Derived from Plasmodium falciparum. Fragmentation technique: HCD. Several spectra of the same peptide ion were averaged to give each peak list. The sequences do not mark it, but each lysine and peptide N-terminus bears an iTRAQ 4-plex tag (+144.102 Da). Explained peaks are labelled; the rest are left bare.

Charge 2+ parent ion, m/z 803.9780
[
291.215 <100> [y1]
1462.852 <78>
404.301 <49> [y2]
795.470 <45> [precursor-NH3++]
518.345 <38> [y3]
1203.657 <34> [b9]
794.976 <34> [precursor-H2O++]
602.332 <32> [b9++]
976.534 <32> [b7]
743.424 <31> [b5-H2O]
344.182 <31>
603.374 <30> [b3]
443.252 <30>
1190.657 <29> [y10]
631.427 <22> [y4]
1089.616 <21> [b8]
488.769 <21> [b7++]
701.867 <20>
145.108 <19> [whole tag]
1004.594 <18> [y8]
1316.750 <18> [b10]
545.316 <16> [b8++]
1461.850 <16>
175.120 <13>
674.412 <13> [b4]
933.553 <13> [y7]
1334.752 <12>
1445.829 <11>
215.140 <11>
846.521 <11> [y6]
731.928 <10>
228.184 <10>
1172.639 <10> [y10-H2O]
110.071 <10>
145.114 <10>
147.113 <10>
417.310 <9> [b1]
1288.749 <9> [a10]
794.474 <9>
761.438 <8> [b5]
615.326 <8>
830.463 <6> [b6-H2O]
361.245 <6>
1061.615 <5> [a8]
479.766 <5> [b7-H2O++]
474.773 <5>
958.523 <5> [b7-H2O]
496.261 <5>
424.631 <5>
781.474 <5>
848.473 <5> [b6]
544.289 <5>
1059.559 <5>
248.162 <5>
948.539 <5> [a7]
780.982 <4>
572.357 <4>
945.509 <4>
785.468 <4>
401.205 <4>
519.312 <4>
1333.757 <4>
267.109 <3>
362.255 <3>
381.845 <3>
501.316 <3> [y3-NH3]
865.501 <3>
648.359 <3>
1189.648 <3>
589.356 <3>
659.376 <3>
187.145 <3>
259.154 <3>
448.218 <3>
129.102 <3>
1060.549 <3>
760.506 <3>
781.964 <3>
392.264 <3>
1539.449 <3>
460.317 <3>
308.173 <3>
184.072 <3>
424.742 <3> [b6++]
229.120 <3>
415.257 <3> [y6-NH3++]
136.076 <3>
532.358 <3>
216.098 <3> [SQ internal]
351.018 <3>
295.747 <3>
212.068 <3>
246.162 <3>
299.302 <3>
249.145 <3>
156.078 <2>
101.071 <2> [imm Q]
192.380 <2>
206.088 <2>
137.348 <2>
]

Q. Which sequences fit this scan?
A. KGEASSQLNLK (almost certain)

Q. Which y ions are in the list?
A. y1, y2, y3, y4, y6, y7, y8 and y10.

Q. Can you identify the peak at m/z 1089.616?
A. Peak m/z 1089.616 -> b8: the first 8 residues (KGEASSQL), charge 1+.

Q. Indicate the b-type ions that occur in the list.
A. b1, b3, b4, b5, b6, b7, b8, b9 and b10.